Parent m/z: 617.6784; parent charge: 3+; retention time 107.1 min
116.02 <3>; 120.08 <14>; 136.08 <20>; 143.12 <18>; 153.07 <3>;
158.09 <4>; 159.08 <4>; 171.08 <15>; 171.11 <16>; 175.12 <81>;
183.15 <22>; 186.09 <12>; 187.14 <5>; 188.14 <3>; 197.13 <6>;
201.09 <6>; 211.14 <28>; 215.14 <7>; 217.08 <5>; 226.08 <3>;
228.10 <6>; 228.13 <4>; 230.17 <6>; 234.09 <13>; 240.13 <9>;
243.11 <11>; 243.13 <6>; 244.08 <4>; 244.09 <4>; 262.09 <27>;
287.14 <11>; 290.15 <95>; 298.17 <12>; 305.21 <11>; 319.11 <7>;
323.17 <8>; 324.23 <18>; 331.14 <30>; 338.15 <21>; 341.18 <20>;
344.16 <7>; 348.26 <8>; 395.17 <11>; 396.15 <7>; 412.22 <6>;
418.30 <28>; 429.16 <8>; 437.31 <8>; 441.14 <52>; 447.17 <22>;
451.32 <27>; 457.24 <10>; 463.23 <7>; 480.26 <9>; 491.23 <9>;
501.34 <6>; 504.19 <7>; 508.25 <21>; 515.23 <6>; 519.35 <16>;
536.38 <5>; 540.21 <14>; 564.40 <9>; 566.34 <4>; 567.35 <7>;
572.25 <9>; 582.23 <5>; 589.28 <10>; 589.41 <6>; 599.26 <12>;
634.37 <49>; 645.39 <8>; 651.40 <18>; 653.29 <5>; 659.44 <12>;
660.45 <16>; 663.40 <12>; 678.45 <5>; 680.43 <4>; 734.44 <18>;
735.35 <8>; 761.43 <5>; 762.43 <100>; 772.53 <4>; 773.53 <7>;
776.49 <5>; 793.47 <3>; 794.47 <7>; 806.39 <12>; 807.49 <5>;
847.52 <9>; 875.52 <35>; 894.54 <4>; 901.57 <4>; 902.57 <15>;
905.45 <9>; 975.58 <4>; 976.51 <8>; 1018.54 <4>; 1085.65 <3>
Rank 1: [TMTpro]-LTDQLPLIIVC[Trioxidation]DR [0.90]
Mass error: -0.6 ppm
Share of listed intensity explained: 42%
Cleavages seen: 11 of 12
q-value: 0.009
Protein: Clathrin heavy chain 1 (Cltc, P11442)
Organism: Rattus norvegicus
Ions assigned:
158.09,y1-NH3
175.12,y1
290.15,y2
305.21,intact tag
324.23,internal LPL
418.30,b1
437.31,internal LPLI
441.14,y3
501.34,b2-H2O
519.35,b2
536.38,internal PLIIV
540.21,y4
634.37,b3
653.29,y5
734.44,a4
762.43,b4
847.52,a5
875.52,b5
976.51,y8
1085.65,b7

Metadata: The sample was prepared from Rattus norvegicus. Sample conditions: material: hippocampus; time: young adult (8 weeks old at start); tmt mix: ethanol gavage and water gavage rats; fraction: 4. Enzyme used for proteolysis: trypsin. Instrument used: Q Exactive HF.